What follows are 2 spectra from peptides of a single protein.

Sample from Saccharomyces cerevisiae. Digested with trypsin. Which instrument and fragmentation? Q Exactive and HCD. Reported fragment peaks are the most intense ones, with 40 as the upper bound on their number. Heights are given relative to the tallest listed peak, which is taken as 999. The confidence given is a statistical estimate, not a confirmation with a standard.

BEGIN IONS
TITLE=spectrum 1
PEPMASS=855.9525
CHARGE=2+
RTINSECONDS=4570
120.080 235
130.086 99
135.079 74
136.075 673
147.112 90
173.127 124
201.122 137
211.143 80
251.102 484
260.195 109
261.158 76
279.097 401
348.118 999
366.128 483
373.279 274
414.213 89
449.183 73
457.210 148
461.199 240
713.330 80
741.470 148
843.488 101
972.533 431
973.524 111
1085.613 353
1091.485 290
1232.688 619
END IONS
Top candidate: DYSIFLENENILIK (0.99)
Fragment ions:
120.080	immonium F
130.086	y1-NH3
136.075	immonium Y
147.112	y1
173.127	SI-CO internal
201.122	SI internal
251.102	a2
260.195	y2
261.158	IF internal
279.097	b2
348.118	b3-H2O
366.128	b3
373.279	y3
461.199	b4-H2O
843.488	y7
972.533	y8
1085.613	y9
1232.688	y10

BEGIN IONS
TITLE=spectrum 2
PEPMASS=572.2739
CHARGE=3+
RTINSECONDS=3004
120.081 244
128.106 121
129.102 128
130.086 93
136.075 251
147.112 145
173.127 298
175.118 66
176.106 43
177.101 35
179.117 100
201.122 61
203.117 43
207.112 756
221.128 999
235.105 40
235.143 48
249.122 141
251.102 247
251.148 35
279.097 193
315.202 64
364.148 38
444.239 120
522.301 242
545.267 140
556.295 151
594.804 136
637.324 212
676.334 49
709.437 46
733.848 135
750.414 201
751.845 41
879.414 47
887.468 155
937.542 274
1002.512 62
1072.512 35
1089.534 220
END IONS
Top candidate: TFDYVSDHLDAIYR (0.99)
Fragment ions:
120.081	immonium F
136.075	immonium Y
175.118	y1
221.128	a2
249.122	b2
251.102	DY-CO internal
251.148	HL internal
279.097	DY internal
364.148	b3
444.239	y7 2+
522.301	y4
545.267	y9 2+
594.804	y10 2+
637.324	y5
676.334	y11 2+
733.848	y12 2+
750.414	y6
887.468	y7
1002.512	y8
1072.512	y9-NH3
1089.534	y9

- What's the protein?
  Structural maintenance of chromosomes protein 1 (SMC1, P32908).

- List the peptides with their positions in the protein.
  DYSIFLENENILIK (130-143), TFDYVSDHLDAIYR (1067-1080).

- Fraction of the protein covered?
  Out of 1225 residues, 28; that is 2%.